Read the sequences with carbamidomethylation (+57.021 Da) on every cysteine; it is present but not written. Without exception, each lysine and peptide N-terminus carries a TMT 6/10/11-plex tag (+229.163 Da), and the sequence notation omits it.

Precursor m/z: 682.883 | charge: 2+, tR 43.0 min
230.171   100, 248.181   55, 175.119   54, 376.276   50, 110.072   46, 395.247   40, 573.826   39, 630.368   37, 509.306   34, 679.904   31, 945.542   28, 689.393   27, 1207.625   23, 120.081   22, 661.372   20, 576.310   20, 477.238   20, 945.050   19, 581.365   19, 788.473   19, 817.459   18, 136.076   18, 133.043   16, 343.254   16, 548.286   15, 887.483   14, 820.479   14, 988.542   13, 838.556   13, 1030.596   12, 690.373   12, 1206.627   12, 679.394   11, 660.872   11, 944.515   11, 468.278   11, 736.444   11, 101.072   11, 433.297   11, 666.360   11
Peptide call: FTGALTPLCR
P(correct): 0.90
Modifications: only the fixed ones | Molecular formula: C58[13C]4H102N15[15N]O16S | Intensity explained: 26% | Bonds covered: 5 of 9 | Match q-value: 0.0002 | Observed mass: 1363.751 Da | Order taken from the database: G3-T6, P7-L8
Peak identities: [(120.081, "imm. F"), (133.043, "imm. C(cam)"), (175.119, "y1"), (230.171, "intact tag"), (820.479, "b6"), (887.483, "y8"), (988.542, "y9"), (1030.596, "b8")]

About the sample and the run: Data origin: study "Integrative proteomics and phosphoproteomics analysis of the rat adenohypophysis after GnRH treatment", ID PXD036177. Sample species: Rattus norvegicus. Experimental condition: material: adenohypophysis; multiplexed conditions: negative control and GnRH (gonadorelin) treated. enzyme=trypsin. Fragmentation by HCD; spectra measured on Q Exactive HF.